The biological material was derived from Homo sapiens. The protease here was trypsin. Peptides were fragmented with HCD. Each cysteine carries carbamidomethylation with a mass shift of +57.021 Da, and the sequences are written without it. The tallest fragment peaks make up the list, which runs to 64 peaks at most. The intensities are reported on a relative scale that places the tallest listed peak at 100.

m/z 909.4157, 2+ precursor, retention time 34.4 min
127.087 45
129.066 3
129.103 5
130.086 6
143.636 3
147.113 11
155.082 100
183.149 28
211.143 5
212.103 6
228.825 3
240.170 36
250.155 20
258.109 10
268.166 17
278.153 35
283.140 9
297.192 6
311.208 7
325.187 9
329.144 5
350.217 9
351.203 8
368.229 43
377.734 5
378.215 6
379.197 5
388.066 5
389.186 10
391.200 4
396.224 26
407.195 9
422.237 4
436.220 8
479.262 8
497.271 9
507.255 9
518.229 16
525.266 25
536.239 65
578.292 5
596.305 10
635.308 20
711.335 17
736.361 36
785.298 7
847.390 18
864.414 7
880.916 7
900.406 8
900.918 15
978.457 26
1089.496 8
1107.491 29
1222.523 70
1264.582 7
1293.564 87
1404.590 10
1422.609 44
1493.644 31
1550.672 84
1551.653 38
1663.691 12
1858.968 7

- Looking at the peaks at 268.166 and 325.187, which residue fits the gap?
  Taking the difference yields 57.021, in agreement with glycine (G), residue mass 57.021.

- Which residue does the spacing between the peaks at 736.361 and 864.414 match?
  Taking the difference yields 128.053, in agreement with glutamine (Q), residue mass 128.059.

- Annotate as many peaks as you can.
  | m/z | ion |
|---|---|
| 147.113 | y1 |
| 278.153 | y2 |
| 407.195 | y3 |
| 536.239 | y4 |
| 635.308 | y5 |
| 736.361 | y6 |
| 864.414 | y7 |
| 978.457 | y8 |
| 1107.491 | y9 |
| 1222.523 | y10 |
| 1293.564 | y11 |
| 1422.609 | y12 |
| 1493.644 | y13 |
| 1550.672 | y14 |
| 155.082 | b2 |
| 268.166 | b3 |
| 325.187 | b4 |
| 396.224 | b5 |
| 525.266 | b6 |
| 596.305 | b7 |
| 711.335 | b8 |
| 129.103 | y1-H2O |
| 130.086 | y1-NH3 |
| 389.186 | y3-H2O |
| 518.229 | y4-H2O |
| 847.390 | y7-NH3 |
| 1089.496 | y9-H2O |
| 1404.590 | y12-H2O |
| 250.155 | b3-H2O |
| 378.215 | b5-H2O |
| 507.255 | b6-H2O |
| 578.292 | b7-H2O |
| 1264.582 | b13-H2O |
| 127.087 | a2 |
| 240.170 | a3 |
| 297.192 | a4 |
| 368.229 | a5 |
| 497.271 | a6 |
| 900.406 | p-H2O++ |
| 129.066 | internal-GA |
| 183.149 | internal-PI-CO |
| 211.143 | internal-PI |
| 258.109 | internal-GAE |
| 329.144 | internal-GAEA |

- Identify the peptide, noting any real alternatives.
  GPIGAEADENQTVEEMK
Probability: 0.99